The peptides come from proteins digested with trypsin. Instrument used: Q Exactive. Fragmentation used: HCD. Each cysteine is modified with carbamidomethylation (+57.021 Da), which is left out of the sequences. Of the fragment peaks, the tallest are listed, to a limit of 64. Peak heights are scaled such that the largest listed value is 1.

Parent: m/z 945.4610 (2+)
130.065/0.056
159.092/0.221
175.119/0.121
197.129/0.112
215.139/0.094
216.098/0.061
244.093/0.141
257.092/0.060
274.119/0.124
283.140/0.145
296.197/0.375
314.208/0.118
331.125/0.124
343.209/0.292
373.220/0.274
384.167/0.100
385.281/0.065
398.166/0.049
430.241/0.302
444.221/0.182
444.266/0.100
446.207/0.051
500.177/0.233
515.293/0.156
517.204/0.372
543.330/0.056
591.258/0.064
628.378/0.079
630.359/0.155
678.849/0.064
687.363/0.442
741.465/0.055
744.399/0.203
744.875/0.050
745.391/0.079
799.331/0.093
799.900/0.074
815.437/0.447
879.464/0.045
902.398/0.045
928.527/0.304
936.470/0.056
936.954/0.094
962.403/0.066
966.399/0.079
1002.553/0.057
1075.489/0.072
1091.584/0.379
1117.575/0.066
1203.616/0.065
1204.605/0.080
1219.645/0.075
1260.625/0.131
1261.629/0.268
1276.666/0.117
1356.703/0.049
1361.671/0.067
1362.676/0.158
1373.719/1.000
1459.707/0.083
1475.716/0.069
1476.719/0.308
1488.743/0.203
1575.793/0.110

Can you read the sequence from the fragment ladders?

The precursor at m/z 945.4610, charge 2+, has a neutral mass of 1888.907 Da.

y ladder (C-terminus first), start = water + proton (19.018):
y1 175.119: +156.101 = R
y3 343.209: +168.090 = a gap that could be A + P
y4 430.241: +87.032 = S
y5 543.330: +113.089 = L/I
y6 630.359: +87.029 = S
y7 744.399: +114.040 = N
y8 815.437: +71.038 = A
y9 928.527: +113.090 = L/I
y10 1091.584: +163.057 = Y
y11 1219.645: +128.061 = Q
y12 1276.666: +57.021 = G
y13 1373.719: +97.053 = P
y14 1488.743: +115.024 = D
MH+ minus the last y ion: 401.17 = a gap of unknown composition

b series from the N-terminal end, starting value H+ (1.007):
b2 274.119: +273.112 = a gap that could be C(+57.02) + L/I, or S + W
b4 517.204: +243.085 = a gap that could be D + Q, or E + N, or G + W
b(n) 799.331: +282.127 = a gap of unknown composition
b(n) 962.403: +163.072 = Y
b(n) 1075.489: +113.086 = L/I

The complement of y 1488.743 lies 128.06 from b 274.119: Q

From these steps alone: {273.112}QDPGQYLANSLS{168.090}R. L stands for leucine or isoleucine, which have the same mass.

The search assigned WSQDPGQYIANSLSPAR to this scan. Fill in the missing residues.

273.112 = WS (calculated 273.111)
168.090 = PA (calculated 168.090)
Its calculated mass is 1888.907 Da, and the precursor gives 1888.907.

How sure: 0.99
Peak assignments:
- 159.092: immonium W
- 175.119: y1
- 216.098: int. SQ
- 244.093: int. QD
- 274.119: b2
- 283.140: int. PGQ
- 331.125: int. SQD
- 343.209: y3
- 384.167: b3-H2O
- 398.166: int. QDPG
- 430.241: y4
- 446.207: int. PGQY
- 500.177: b4-NH3
- 517.204: b4
- 543.330: y5
- 630.359: y6
- 678.849: y13-NH3(2+)
- 687.363: y13(2+)
- 744.399: y7
- 744.875: y14(2+)
- 799.331: b7
- 799.900: y15-H2O(2+)
- 815.437: y8
- 928.527: y9
- 936.954: precursor-NH3(2+)
- 962.403: b8
- 1075.489: b9
- 1091.584: y10
- 1219.645: y11
- 1276.666: y12
- 1356.703: y13-NH3
- 1373.719: y13
- 1488.743: y14
Looks chimeric with: LTVVNTGSDMELLAAPTR, charge 2, m/z 944.50; its peaks: b2 215.139, b3 314.208, y3 373.220, y5 515.293, y6 628.378, y7 741.465, y12 1260.625, y13 1361.671, y14 1475.716